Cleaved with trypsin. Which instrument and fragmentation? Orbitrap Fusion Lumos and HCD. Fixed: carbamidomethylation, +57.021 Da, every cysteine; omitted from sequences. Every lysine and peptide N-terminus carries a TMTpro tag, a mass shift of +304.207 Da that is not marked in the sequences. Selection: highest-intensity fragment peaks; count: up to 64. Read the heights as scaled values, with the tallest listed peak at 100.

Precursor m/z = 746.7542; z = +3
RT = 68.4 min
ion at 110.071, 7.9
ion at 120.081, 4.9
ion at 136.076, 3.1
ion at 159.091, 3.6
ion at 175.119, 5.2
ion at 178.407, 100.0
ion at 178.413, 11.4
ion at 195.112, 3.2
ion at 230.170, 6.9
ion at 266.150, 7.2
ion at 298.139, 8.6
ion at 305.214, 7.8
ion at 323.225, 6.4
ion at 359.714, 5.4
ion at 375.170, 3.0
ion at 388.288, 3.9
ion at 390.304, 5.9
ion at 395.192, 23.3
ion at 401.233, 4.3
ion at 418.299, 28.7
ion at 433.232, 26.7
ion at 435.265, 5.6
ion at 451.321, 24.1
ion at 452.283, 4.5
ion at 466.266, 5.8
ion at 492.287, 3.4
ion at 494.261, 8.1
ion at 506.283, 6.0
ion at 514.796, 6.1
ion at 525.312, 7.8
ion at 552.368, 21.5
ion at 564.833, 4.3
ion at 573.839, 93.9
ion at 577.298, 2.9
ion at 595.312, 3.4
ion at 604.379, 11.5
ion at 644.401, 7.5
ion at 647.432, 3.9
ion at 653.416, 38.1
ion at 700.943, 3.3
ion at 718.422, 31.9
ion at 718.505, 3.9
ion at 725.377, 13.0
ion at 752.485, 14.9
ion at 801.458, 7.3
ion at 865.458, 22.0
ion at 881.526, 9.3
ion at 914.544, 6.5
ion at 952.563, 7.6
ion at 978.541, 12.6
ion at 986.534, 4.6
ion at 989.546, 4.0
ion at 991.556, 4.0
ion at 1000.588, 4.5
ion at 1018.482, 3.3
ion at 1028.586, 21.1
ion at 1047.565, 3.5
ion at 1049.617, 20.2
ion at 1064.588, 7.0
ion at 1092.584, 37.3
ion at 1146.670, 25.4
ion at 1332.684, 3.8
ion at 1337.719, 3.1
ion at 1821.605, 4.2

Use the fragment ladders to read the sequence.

The 3+ precursor at m/z 746.7542 corresponds to a neutral mass of 2237.241 Da.

Reading the y ions from the C-terminus, with water plus a proton (19.018) as the start:
y1 451.321: +432.303 = K(+304.21)
y2 552.368: +101.047 = T
y3 653.416: +101.048 = T
y4 752.485: +99.069 = V
y5 881.526: +129.041 = E
y6 952.563: +71.037 = A
y7 1049.617: +97.054 = P
y8 1146.670: +97.053 = P
Delta (MH+ - last y): 1091.58 = residues left unassigned

b series, read from the N-terminus, beginning at a proton (1.007):
b1 418.299: +417.292 = L/I with the terminal +304.21
b2 604.379: +186.080 = W
b3 718.422: +114.043 = N
b4 865.458: +147.036 = M(+15.99)
b5 978.541: +113.083 = L/I
b6 1092.584: +114.043 = N

The peptide assignment is IWNM[Oxidation]LNPPAEVTTK, for which the calculated mass is 2237.238 Da. The mass differences alone cannot distinguish L from I.

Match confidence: firm, 99%
Fragment assignments: y(8)^2 (573.839) | y(3) (653.416) | b(6) (1092.584) | b(3) (718.422) | b(1) (418.299) | y(8) (1146.670) | y(1) (451.321) | int(PPAE) (395.192) | b(4) (865.458) | y(2) (552.368) | b(6)-CH4SO (1028.586) | y(7) (1049.617) | y(4) (752.485) | b(5) (978.541) | b(2) (604.379) | y(5) (881.526) | int(PAE) (298.139) | int(PPAEV) (494.261) | y(7)^2 (525.312) | intact tag (305.214) | y(6) (952.563) | b(4)-CH4SO (801.458) | int(PPA) (266.150) | a(6) (1064.588) | b(5)-CH4SO (914.544) | a(1) (390.304) | y(8)-H2O^2 (564.833) | immonium W (159.091) | int(PPAEVT) (595.312) | int(PP) (195.112) | int(NM[Oxidation]L) (375.170)